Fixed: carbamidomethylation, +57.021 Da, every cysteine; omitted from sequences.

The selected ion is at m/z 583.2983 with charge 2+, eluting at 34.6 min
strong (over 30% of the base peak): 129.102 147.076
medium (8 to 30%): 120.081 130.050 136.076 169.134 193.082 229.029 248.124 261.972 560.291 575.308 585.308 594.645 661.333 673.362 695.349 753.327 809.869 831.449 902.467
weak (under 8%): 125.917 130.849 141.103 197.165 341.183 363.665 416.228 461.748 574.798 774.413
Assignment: KCIGTTLGAASS (high, 99%)
Modifications: only the fixed ones
Calculated monoisotopic mass: 1164.5809 Da
Mass error: +1.0 ppm
Share of listed intensity explained: 16%
Bonds covered: 6 of 11
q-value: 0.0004
Source protein: Maestro heat-like repeat-containing protein family member 1 (MROH1, Q8NDA8)
Protein's organism: Homo sapiens
Observed mass: 1164.582 Da
Annotated peaks:
y2 193.082
b5 560.291
b6 661.333
b7 774.413
b8 831.449
b8++ 416.228
b9 902.467

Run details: Species of origin: Homo sapiens. Recorded for this sample: material: frontal cortex; clinical group: Alzheimer's disease. Protease used: Lys-N. Precursors were fragmented using HCD; instrument: Orbitrap Eclipse.